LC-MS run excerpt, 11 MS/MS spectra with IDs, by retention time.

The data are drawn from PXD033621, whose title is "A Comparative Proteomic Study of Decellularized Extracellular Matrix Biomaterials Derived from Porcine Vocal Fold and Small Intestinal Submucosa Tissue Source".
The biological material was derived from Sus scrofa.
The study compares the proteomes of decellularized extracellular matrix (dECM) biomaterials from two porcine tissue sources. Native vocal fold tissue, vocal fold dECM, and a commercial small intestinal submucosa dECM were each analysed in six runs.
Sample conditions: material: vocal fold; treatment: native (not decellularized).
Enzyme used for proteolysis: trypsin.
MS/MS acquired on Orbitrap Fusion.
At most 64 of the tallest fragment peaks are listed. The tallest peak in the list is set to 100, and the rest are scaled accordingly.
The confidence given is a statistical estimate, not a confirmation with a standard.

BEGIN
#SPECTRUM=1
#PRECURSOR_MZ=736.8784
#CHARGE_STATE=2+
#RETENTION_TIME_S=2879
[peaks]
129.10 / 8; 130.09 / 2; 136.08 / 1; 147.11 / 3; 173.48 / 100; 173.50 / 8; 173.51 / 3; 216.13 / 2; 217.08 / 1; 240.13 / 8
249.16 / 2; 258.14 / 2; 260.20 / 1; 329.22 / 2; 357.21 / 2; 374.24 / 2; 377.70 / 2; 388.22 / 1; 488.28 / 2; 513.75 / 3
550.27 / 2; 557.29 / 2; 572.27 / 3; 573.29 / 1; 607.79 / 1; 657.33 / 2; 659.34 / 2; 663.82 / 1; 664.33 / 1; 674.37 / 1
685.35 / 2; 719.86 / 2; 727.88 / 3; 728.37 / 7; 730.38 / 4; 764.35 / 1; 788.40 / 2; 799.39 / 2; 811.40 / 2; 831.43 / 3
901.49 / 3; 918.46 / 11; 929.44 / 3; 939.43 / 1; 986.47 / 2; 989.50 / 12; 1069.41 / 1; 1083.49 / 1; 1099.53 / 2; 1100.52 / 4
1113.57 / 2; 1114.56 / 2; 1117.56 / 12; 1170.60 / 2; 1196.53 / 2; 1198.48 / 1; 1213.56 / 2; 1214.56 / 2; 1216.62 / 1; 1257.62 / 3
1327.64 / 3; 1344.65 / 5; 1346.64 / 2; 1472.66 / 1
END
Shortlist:
1. KSSGPDLNWNNLK: 0.99
PTMs: none | Backbone bonds with an ion: 11 of 12
Annotated peaks:
129.10 y1-H2O
130.09 y1-NH3
147.11 y1
216.13 b2
260.20 y2
357.21 y3-NH3
374.24 y3
488.28 y4
557.29 y9²⁺
572.27 b6
657.33 y5-NH3
663.82 b12²⁺
664.33 y12-NH3²⁺
674.37 y5
685.35 b7
727.88 prec-H2O²⁺
728.37 prec-NH3²⁺
788.40 y6
799.39 b8
901.49 y7
1099.53 b10
1113.57 y9
1170.60 y10
1196.53 b11-NH3
1213.56 b11
1214.56 b11 iso1
1257.62 y11
1327.64 y12-NH3
1344.65 y12
Apparently also in the isolation window: GSLVQASTANLDAAR, charge 2, m/z 737.39; its peaks: b3 258.14, y6 659.34, y7 730.38, y8 831.43, y9 918.46, y10 989.50, y11 1117.56, y12 1216.62

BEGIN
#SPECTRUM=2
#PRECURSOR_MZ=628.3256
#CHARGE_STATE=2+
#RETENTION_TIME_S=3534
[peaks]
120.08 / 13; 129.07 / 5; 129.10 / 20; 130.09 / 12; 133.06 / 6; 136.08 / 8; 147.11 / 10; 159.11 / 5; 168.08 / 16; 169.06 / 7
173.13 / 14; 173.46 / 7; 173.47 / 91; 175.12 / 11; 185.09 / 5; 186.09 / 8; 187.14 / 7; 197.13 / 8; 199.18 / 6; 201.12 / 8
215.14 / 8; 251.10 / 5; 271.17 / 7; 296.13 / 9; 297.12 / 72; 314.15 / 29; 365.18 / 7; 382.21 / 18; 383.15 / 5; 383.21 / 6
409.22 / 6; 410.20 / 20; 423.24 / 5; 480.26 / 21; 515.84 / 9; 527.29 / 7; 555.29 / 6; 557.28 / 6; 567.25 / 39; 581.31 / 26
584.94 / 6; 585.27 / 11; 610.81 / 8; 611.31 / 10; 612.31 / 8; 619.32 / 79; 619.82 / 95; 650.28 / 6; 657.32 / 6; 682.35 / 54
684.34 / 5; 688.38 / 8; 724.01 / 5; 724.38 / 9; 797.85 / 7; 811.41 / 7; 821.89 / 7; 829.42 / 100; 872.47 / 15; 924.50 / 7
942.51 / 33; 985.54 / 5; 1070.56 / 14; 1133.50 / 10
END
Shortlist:
1. QGQIFTTGFTR: 0.99
PTMs: none | Backbone bonds with an ion: 8 of 10
Annotated peaks:
120.08 immonium F
168.08 b2-H2O
169.06 b2-NH3
175.12 y1
186.09 b2
296.13 b3-H2O
297.12 b3-NH3
314.15 b3
409.22 b4-H2O
410.20 b4-NH3
423.24 y3
480.26 y4
555.29 y10-H2O²⁺
581.31 y5
619.32 prec-H2O²⁺
619.82 prec-H2O²⁺ iso1
682.35 y6
811.41 y7-H2O
829.42 y7
924.50 y8-H2O
942.51 y8
1070.56 y9

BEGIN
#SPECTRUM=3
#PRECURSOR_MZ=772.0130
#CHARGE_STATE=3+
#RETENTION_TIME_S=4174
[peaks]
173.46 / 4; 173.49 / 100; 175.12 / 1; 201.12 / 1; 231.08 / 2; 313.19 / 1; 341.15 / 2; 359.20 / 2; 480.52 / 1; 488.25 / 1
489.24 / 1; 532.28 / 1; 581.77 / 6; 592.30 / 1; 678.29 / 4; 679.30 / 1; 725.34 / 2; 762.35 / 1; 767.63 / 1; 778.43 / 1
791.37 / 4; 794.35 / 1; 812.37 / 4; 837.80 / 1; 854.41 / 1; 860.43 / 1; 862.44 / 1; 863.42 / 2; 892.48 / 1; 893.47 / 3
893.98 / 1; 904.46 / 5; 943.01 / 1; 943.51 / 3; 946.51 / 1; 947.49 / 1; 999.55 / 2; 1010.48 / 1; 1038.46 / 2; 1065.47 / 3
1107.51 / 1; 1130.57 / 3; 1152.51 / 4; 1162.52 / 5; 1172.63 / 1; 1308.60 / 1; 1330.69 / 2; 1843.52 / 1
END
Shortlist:
1. SVGSHWASPENPC[Carboxymethyl]LINEC[Carboxymethyl]VR: 0.90
PTMs: carboxymethylation on C13 and carboxymethylation on C18 | Backbone bonds with an ion: 9 of 19
Annotated peaks:
175.12 y1
341.15 internal PEN
581.77 y9²⁺
678.29 y5
725.34 b7
791.37 y6
812.37 b8
904.46 y7
1010.48 a10
1038.46 b10
1065.47 y8
1152.51 b11
1162.52 y9

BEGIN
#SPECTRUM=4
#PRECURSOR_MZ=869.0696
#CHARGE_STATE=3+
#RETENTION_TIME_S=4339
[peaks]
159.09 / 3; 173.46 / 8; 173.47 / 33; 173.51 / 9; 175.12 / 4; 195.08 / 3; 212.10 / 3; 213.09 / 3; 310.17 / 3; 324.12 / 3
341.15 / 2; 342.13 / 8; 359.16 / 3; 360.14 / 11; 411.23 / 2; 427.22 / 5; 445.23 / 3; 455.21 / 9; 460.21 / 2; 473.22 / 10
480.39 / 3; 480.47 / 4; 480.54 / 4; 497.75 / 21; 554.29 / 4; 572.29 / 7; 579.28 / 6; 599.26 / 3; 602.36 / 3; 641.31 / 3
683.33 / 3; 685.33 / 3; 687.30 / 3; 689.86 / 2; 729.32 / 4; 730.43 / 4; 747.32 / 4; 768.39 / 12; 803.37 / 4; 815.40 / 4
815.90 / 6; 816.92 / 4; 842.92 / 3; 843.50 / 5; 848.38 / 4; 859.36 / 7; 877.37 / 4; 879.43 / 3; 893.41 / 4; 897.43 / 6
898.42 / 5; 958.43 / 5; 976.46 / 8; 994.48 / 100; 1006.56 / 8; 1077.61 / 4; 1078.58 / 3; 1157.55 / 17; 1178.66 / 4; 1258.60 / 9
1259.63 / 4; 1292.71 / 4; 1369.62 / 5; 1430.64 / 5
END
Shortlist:
1. ETEIVSGSWTEQTYPEGTQATYK: 0.99
PTMs: none | Backbone bonds with an ion: 11 of 22
Annotated peaks:
159.09 immonium W
213.09 b2-H2O
310.17 y2
341.15 internal TEQ-H2O
342.13 b3-H2O
359.16 internal TEQ
360.14 b3
411.23 y3
445.23 a4
455.21 b4-H2O
473.22 b4
497.75 y9²⁺
554.29 b5-H2O
572.29 b5
579.28 y10²⁺
641.31 b6-H2O
768.39 y7
803.37 b8
879.43 y8-H2O
893.41 y15-NH3²⁺
897.43 y8
976.46 y9-H2O
994.48 y9
1157.55 y10
1258.60 y11
1369.62 y12-NH3
1430.64 b13-H2O

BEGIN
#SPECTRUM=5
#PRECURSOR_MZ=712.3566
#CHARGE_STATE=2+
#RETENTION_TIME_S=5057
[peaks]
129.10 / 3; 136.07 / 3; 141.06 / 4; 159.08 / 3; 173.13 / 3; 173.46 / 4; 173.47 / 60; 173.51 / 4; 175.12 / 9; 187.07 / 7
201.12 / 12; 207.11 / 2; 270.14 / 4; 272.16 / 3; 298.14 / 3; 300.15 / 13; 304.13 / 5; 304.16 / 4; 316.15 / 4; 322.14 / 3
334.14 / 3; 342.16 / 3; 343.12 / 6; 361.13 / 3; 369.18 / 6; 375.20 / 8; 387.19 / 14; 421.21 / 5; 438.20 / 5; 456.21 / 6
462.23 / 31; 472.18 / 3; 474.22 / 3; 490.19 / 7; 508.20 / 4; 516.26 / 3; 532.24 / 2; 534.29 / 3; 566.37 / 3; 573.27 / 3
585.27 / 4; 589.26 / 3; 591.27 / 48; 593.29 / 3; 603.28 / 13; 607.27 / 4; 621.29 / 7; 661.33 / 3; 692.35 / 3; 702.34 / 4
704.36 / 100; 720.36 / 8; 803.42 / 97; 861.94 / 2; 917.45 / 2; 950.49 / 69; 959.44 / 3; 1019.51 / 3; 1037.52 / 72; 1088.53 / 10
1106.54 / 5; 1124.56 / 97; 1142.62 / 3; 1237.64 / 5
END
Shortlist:
1. ADISSFVIESAER: 0.99
PTMs: none | Backbone bonds with an ion: 11 of 12
Annotated peaks:
159.08 a2
173.13 internal IS-CO
175.12 y1
187.07 b2
201.12 internal IS
272.16 a3
300.15 b3
304.13 internal SSF-H2O
304.16 y2
322.14 internal SSF
369.18 b4-H2O
375.20 y3
387.19 b4
421.21 internal SSFV
456.21 b5-H2O
462.23 y4
474.22 b5
573.27 y5-H2O
591.27 y5
593.29 a6
603.28 b6-H2O
621.29 b6
702.34 b7-H2O
704.36 y6
720.36 b7
803.42 y7
950.49 y8
1019.51 y9-H2O
1037.52 y9
1106.54 y10-H2O
1124.56 y10
1237.64 y11

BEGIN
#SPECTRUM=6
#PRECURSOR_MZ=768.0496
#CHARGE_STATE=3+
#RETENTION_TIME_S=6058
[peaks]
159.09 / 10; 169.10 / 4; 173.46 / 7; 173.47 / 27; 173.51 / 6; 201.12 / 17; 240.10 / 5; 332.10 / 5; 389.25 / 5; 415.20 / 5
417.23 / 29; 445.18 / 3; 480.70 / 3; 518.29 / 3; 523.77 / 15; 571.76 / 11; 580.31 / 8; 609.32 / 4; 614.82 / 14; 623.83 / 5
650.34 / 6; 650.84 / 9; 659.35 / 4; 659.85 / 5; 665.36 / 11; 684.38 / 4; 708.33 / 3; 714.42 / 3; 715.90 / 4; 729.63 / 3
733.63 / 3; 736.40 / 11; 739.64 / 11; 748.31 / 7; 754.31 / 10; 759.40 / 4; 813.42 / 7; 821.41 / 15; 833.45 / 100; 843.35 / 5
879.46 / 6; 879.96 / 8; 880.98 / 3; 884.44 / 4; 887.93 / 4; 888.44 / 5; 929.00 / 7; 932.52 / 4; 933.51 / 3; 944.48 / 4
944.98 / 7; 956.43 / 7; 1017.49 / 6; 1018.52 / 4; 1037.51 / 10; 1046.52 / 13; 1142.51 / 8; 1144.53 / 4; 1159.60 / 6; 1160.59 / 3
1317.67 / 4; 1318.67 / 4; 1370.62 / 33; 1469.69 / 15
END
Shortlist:
1. DIWLREPESEDVPAFEITR: 0.99
PTMs: none | Backbone bonds with an ion: 11 of 18
Annotated peaks:
159.09 immonium W
169.10 internal PA
201.12 a2
389.25 y3
415.20 b3
417.23 y7²⁺
518.29 y4
665.36 y5
684.38 b5
736.40 y6
813.42 b6
833.45 y7
887.93 y15²⁺
888.44 y15²⁺ iso1
932.52 y8
944.48 y16²⁺
944.98 y16²⁺ iso1
1037.51 y17²⁺
1370.62 b11
1469.69 b12

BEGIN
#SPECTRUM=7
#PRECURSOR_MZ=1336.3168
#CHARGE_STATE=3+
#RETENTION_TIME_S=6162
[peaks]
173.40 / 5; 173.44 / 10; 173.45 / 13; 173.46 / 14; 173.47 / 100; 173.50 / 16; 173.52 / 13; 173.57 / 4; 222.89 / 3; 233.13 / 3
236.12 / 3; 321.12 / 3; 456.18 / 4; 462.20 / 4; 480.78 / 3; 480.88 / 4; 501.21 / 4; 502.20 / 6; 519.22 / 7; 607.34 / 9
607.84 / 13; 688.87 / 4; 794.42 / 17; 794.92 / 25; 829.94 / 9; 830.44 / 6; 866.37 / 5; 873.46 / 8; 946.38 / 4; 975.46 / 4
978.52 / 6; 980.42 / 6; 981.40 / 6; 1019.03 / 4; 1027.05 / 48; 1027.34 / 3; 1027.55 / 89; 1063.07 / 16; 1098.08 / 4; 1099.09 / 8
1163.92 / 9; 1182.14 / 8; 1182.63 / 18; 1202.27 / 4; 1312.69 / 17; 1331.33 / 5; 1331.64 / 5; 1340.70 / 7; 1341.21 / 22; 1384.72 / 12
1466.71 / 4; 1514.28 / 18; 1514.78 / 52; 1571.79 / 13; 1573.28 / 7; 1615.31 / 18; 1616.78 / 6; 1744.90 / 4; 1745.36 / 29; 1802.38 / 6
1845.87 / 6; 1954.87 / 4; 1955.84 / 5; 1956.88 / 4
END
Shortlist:
1. GPYSNPYSNPYSGPYPAAAPPLSAPNYPTISRPLIC[Carboxymethyl]R: 0.90
PTMs: carboxymethylation on C36 | Backbone bonds with an ion: 13 of 36
Annotated peaks:
462.20 internal PYSN
501.21 b5-H2O
502.20 b5-NH3
519.22 b5
607.34 y10²⁺
607.84 y10²⁺ iso1
688.87 y11²⁺
794.42 y13²⁺
794.92 y13²⁺ iso1
829.94 y14²⁺
866.37 b8
873.46 y15²⁺
978.52 y17²⁺
980.42 b9
1027.05 y18²⁺
1027.55 y18²⁺ iso1
1098.08 y20²⁺
1182.14 y22²⁺
1182.63 y22²⁺ iso1
1340.70 y25²⁺
1514.28 y28²⁺
1514.78 y28²⁺ iso1
1954.87 b19

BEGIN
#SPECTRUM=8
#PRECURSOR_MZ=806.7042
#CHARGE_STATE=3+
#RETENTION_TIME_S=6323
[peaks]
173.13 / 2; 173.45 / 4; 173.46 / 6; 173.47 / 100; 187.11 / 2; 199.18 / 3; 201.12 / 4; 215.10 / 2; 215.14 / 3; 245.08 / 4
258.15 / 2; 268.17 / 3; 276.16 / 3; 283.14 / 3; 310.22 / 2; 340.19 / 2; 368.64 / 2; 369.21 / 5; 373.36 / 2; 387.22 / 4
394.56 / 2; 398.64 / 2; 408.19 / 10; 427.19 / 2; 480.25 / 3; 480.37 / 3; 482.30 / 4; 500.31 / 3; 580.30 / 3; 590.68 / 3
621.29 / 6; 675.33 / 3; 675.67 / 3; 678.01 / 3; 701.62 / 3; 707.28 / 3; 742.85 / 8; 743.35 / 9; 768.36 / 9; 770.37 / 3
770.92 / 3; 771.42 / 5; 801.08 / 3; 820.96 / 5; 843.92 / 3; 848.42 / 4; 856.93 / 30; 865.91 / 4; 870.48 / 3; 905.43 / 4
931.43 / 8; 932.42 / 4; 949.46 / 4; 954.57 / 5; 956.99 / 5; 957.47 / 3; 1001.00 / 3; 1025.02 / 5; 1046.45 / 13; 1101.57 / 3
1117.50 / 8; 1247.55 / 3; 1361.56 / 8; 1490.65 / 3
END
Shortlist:
1. ATLTITGAQAEDEADYFC[Carboxymethyl]ALEK: 0.90
PTMs: carboxymethylation on C18 | Backbone bonds with an ion: 9 of 21
Annotated peaks:
258.15 y2-H2O
268.17 b3-H2O
276.16 y2
369.21 b4-H2O
387.22 b4
482.30 b5-H2O
500.31 b5
621.29 y5
768.36 y6
931.43 y7
1046.45 y8
1117.50 y9
1361.56 y11

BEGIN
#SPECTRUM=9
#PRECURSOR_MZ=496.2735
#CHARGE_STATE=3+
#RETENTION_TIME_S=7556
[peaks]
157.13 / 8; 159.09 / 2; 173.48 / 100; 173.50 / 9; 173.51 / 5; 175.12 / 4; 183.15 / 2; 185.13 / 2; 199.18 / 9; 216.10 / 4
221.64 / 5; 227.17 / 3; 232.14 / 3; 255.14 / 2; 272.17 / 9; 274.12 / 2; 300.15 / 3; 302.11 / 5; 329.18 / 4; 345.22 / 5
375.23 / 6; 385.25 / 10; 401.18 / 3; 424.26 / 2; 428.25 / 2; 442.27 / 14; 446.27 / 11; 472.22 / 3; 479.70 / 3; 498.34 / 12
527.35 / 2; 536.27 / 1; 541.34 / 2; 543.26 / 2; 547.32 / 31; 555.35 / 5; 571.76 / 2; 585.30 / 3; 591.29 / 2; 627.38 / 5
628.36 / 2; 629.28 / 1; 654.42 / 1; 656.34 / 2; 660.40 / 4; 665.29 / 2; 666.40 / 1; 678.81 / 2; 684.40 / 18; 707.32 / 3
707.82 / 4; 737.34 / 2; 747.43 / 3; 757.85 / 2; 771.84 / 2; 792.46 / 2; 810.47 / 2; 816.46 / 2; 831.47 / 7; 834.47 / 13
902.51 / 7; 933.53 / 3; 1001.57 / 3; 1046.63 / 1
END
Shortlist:
1. AIDWVAFGEIIPR: 0.99
PTMs: none | Backbone bonds with an ion: 11 of 12
Annotated peaks:
157.13 a2
159.09 immonium W
175.12 y1
185.13 b2
255.14 y2-NH3
272.17 y2
300.15 b3
385.25 y3
401.18 internal DWV
472.22 internal DWVA
498.34 y4
585.30 b5
627.38 y5
656.34 b6
684.40 y6
831.47 y7
902.51 y8
1001.57 y9
Apparently also in the isolation window: LISQIVSSITASLR, charge 3, m/z 496.63; its peaks: b2 227.17, y3 375.23, y4 446.27, y5 547.32, b5 555.35, b6 654.42, y6 660.40, y7 747.43, y8 834.47, y9 933.53

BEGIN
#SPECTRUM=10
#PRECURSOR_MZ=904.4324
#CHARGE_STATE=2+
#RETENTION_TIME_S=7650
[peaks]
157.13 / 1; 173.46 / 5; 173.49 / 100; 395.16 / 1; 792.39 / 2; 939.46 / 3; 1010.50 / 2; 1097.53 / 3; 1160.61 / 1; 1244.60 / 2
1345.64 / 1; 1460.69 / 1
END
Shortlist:
1. ALYDTFSAFGNILSC[Carboxymethyl]K: 0.90
PTMs: carboxymethylation on C15 | Backbone bonds with an ion: 8 of 15
Annotated peaks:
157.13 a2
395.16 y3
792.39 y7
939.46 y8
1010.50 y9
1097.53 y10
1244.60 y11
1345.64 y12
1460.69 y13

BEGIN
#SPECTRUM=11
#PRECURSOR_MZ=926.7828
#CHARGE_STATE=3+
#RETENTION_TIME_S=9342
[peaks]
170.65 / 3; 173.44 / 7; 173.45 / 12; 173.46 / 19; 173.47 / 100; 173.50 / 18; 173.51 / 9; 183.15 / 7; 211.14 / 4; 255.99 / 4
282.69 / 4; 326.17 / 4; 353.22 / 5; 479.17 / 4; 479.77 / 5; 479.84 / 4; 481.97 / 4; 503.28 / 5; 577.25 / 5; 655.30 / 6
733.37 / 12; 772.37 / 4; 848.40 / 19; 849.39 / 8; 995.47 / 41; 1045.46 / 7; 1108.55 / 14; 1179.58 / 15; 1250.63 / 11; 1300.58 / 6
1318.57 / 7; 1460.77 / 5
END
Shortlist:
1. SSSLSDPLEEWSPIAAIFDTENLEK: 0.90
PTMs: none | Backbone bonds with an ion: 10 of 24
Annotated peaks:
353.22 internal PIAA
503.28 y4
577.25 b6
733.37 y6
848.40 y7
995.47 y8
1045.46 b10
1108.55 y9
1179.58 y10
1250.63 y11
1300.58 b12-H2O
1318.57 b12
1460.77 y13